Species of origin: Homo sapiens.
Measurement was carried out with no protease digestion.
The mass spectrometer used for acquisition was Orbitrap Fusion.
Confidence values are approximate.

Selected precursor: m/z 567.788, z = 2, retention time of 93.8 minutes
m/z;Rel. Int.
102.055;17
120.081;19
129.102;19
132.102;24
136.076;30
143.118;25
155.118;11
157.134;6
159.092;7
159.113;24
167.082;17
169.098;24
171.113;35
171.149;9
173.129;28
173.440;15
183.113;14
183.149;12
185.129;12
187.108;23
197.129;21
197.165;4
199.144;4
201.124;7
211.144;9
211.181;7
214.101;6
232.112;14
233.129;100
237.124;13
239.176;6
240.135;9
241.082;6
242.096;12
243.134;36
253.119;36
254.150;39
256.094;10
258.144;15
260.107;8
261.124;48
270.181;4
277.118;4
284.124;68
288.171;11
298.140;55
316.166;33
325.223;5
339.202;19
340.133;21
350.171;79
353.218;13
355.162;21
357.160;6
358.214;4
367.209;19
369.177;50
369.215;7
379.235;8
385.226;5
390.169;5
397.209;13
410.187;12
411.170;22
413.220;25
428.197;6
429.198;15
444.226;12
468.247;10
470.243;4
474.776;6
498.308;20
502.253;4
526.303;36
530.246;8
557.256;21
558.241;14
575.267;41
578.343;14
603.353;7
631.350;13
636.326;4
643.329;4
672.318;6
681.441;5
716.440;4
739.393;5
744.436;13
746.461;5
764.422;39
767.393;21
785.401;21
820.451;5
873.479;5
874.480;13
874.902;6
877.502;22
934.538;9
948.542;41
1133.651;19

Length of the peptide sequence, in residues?
10 residues.

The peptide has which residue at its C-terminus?
A = alanine.

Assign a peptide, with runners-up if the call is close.
QMPAFPLPYA - 99%

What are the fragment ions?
{"y2": 253.119, "y3": 350.171, "b2": 260.107, "b3": 357.160, "b4": 428.197, "b5": 575.267, "b6": 672.318, "b7": 785.401, "b2-H2O": 242.096, "b3-NH3": 340.133, "b4-H2O": 410.187, "b4-NH3": 411.170, "b5-H2O": 557.256, "b5-NH3": 558.241, "b7-H2O": 767.393, "a2": 232.112, "internal-PAF": 316.166, "internal-FPL": 358.214, "internal-PAFP": 413.220, "internal-PAFPL": 526.303, "imm(F)": 120.081, "imm(Y)": 136.076}

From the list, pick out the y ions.
y2 and y3.

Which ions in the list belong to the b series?
b2, b3, b4, b5, b6 and b7.

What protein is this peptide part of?
Hepatocyte growth factor-regulated tyrosine kinase substrate (HGS, O14964), residues 559 to 568.

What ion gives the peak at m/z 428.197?
The peak at m/z 428.197 is b4: the first 4 residues (QMPA), charge 1+.